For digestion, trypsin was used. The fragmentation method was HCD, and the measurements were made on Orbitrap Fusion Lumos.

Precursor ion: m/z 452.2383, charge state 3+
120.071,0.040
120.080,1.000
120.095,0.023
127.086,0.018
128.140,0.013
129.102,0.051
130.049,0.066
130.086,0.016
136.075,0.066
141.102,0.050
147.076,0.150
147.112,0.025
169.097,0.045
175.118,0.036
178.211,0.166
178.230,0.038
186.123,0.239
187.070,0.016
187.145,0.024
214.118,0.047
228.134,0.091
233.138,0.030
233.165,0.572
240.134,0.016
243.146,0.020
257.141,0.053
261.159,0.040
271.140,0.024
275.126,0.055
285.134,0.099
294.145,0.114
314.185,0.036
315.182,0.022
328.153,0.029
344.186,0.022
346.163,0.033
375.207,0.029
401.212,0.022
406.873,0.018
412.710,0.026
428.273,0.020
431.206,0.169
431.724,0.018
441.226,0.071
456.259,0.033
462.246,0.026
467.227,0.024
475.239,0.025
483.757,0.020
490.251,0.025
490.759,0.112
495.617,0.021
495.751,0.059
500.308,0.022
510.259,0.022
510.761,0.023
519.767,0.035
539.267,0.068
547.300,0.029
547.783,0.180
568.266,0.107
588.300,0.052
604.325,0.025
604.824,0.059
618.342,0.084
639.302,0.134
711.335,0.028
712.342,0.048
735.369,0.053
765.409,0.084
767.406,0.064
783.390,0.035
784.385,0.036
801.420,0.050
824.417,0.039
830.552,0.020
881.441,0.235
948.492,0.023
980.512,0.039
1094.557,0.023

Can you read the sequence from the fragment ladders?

Taking the precursor at m/z 452.2383 with its charge of 3+, we get a neutral mass of 1353.693 Da.

Here is the y series, read from the C-terminus and starting from water plus a proton (19.018):
y1 147.076: +128.058 = Q
y2 294.145: +147.069 = F
y3 431.206: +137.061 = H
y4 568.266: +137.060 = H
y5 639.302: +71.036 = A
y(n) 881.441: +242.139 = a gap (could be E + L/I, or K + N, in either order)
y(n) 980.512: +99.071 = V
y(n) 1094.557: +114.045 = N
Difference between MH+ and the last y ion: 260.14 = a gap (could be F + L/I, in either order)

b series | from N-terminus | start H+ (1.007):
b2 261.159: +260.152 = a gap (could be F + L/I, in either order)
b3 375.207: +114.048 = N

Partial sequence: {260.152}NV{242.139}AHHFQ.

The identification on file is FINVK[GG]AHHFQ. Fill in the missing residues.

FI accounts for the 260.152 gap (calc. 260.152).
K[GG] accounts for the 242.139 gap (calc. 242.138).
Total: 1353.694 Da calculated, 1353.693 Da from the precursor.

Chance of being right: 0.99
Annotated peaks: 147.076 = y1 | 294.145 = y2 | 431.206 = y3 | 568.266 = y4 | 639.302 = y5 | 881.441 = y6 | 441.226 = y6(2+) | 980.512 = y7 | 490.759 = y7(2+) | 1094.557 = y8 | 547.783 = y8(2+) | 604.325 = y9(2+) | 261.159 = b2 | 375.207 = b3 | 604.824 = b9(2+) | 130.049 = y1-NH3 | 539.267 = y8-NH3(2+) | 243.146 = b2-H2O | 456.259 = b4-H2O | 233.165 = a2 | 186.123 = internal NV-CO | 214.118 = internal NV | 228.134 = internal IN | 257.141 = internal HF-CO | 275.126 = internal HH | 285.134 = internal HF | 314.185 = internal K[GG]A | 346.163 = internal AHH | 588.300 = internal K[GG]AHH | 120.080 = Imm-F